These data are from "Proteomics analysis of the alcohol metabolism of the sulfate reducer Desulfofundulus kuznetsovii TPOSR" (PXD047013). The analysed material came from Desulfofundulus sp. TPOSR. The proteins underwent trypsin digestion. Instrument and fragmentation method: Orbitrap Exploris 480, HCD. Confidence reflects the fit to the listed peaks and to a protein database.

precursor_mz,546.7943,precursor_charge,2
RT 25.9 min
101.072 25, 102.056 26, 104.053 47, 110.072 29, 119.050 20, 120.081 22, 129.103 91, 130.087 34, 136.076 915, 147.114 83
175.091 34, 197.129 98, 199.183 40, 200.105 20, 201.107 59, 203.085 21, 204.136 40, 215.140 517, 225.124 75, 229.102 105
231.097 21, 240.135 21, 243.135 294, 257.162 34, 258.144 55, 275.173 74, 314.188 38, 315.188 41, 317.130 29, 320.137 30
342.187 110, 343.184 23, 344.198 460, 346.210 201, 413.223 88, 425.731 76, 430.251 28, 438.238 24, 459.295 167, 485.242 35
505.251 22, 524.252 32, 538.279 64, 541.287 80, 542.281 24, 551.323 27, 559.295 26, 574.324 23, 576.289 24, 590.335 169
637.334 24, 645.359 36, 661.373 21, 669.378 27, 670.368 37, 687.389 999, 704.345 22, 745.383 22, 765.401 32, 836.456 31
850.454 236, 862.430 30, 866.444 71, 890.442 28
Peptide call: ELYPMIAQK (confidence 0.99)
Mods: none | Elemental formula: C50H81N11O14S | Calculated mass: 1091.5685 Da | Mass error: +5.1 ppm | Share of listed intensity explained: 83% | Cleavages seen: 7 of 8 | Source protein: Stage 0 sporulation protein A homolog (SAMN02745219_02223, A0A1M6I6U1) | Location: 183-191 | Measured neutral mass: 1091.574 Da
Peak labels:
  687.389 y6
  136.076 imm Y
  215.140 a2
  344.198 y6++
  243.135 b2
  850.454 y7
  346.210 y3
  590.335 y5
  459.295 y4
  342.187 internal-PMI
  229.102 internal-PM
  129.103 y1-H2O
  413.223 internal-PMIA
  147.114 y1
  541.287 internal-PMIAQ
  425.731 y7++
  225.124 b2-H2O
  275.173 y2
  538.279 p-NH3++
  201.107 internal-PM-CO
  258.144 y2-NH3
  104.053 imm M
  670.368 y6-NH3
  485.242 b4-H2O
  130.087 y1-NH3
  257.162 y2-H2O
  102.056 a1
  101.072 imm Q
  505.251 internal-LYPM
  200.105 internal-AQ